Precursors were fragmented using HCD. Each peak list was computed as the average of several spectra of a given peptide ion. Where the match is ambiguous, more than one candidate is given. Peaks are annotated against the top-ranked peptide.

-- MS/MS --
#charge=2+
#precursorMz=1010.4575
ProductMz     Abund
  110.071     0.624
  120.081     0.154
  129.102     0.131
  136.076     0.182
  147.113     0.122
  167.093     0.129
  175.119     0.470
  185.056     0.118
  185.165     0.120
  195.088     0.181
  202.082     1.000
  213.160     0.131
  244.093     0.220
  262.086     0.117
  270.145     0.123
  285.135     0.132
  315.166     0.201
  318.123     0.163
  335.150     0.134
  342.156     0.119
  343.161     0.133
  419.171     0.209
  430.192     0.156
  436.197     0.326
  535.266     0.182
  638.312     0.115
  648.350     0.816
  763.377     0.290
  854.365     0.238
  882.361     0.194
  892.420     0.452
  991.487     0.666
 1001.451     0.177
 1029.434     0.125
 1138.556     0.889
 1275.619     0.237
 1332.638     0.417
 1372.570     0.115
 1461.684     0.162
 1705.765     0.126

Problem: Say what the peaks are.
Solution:
mz,ion
175.119,y1
335.150,y2
436.197,y3
535.266,y4
648.350,y5
763.377,y6
892.420,y7
991.487,y8
1138.556,y9
1275.619,y10
638.312,y10++
1332.638,y11
1461.684,y12
1705.765,y14
202.082,b2
315.166,b3
430.192,b4
882.361,b8
1029.434,b9
1372.570,b12
318.123,y2-NH3
419.171,y3-NH3
185.056,b2-NH3
854.365,a8
1001.451,p-H2O++
167.093,GH-CO internal
185.165,LV-CO internal
195.088,GH internal
213.160,LV internal
262.086,TC[Carbamidomethyl] internal
285.135,HF internal
342.156,GHF internal
343.161,NLD internal
110.071,Imm-H
120.081,Imm-F

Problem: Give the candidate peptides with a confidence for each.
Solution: SNLDEEGHFVEDLVTC[Carbamidomethyl]R (confidence 99%)

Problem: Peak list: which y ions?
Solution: y1, y2, y3, y4, y5, y6, y7, y8, y9, y10, y11, y12 and y14.

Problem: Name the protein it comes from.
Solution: DNA-directed RNA polymerase subunit beta (rpoB, P0A8V2), residues 621 to 637.